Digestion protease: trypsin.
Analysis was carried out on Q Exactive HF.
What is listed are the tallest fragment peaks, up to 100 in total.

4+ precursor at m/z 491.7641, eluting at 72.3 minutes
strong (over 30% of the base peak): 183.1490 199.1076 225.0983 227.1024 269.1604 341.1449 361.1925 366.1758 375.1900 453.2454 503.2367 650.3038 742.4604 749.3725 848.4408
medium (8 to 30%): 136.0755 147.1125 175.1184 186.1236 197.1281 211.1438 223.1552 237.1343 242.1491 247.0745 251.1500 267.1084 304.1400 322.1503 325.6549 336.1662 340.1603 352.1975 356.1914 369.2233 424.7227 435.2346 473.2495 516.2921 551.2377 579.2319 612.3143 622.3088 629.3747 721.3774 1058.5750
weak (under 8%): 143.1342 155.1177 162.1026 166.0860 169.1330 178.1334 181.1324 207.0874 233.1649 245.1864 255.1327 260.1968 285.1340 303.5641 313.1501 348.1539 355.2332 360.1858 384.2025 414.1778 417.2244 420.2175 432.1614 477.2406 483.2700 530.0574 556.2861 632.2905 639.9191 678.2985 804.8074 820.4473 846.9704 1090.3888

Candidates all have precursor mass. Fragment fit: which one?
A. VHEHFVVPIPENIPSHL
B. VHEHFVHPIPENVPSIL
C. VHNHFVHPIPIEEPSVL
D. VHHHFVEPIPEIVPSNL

Answer: A
Totals of matched b and y ions: 14 for A, 8 for B, 2 for C and 1 for D.

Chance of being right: 99%
Peak identities:
m/z 169.1330: int VP-CO
m/z 183.1490: int PI-CO
m/z 197.1281: int VP
m/z 199.1076: int PE-CO
m/z 207.0874: int SH-H2O
m/z 211.1438: int PI
m/z 225.0983: int SH
m/z 227.1024: int PE
m/z 237.1343: b2+
m/z 251.1500: y2-H2O+
m/z 267.1084: int HE
m/z 269.1604: y2+
m/z 285.1340: int HF
m/z 304.1400: int PSH-H2O
m/z 322.1503: int PSH
m/z 325.6549: b5++
m/z 341.1449: int PEN
m/z 356.1914: y3+
m/z 366.1758: b3+
m/z 375.1900: b6++
m/z 384.2025: int HFV
m/z 414.1778: int EHF
m/z 424.7227: b7++
m/z 435.2346: y4-H2O+
m/z 453.2454: y4+
m/z 473.2495: b8++
m/z 483.2700: int HFVV
m/z 503.2367: b4+
m/z 551.2377: int HEHF
m/z 622.3088: a5+
m/z 632.2905: b5-H2O+
m/z 650.3038: b5+
m/z 721.3774: a6+
m/z 749.3725: b6+
m/z 820.4473: a7+
m/z 848.4408: b7+
m/z 1058.5750: b9+